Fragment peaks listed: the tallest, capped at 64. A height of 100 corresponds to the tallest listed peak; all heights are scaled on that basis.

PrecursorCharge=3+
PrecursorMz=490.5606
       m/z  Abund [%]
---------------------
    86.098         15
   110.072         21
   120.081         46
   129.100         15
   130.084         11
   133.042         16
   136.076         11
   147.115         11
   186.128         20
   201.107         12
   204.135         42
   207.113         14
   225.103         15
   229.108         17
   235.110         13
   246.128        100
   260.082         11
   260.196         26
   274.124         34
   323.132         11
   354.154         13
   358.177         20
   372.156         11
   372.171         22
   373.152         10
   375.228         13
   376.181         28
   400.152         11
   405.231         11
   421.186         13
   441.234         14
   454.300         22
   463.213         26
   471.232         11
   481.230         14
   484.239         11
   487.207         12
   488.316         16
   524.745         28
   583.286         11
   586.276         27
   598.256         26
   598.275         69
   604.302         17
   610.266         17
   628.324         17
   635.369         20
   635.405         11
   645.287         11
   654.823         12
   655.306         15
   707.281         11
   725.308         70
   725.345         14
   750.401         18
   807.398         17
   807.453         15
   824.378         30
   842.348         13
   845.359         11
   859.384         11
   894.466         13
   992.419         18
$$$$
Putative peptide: NSSEASSGDFLDLK
Posterior probability: 0.99
Molecular formula: C61H96N16O26
Theoretical neutral mass: 1468.6682 Da
Precursor mass error: -5.6 ppm
Intensity explained: 16%
Backbone bonds with an ion: 7 of 13
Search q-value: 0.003
Protein: Jupiter microtubule associated homolog 1 (JPT1, Q9UK76)
Protein positions: 86-99
Protein's organism: Homo sapiens
Observed mass: 1468.660 Da
Order taken from the database: N1-S6, S7-G8
Identified fragments: Imm-F at 120.081; y2 at 260.196; y5 at 635.369; y6 at 750.401; y4 at 488.316; Imm-L/I at 86.098; y8 at 894.466; y3 at 375.228; y1 at 147.115; y1-NH3 at 130.084; b4-H2O at 400.152

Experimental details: Source organism: Homo sapiens. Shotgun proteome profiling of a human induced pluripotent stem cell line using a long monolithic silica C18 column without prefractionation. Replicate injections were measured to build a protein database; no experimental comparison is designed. The sample: material: induced pluripotent stem cells; strain: 32R1-P32. Cleavage enzyme: trypsin. Measurements were performed with TripleTOF 5600 as the instrument.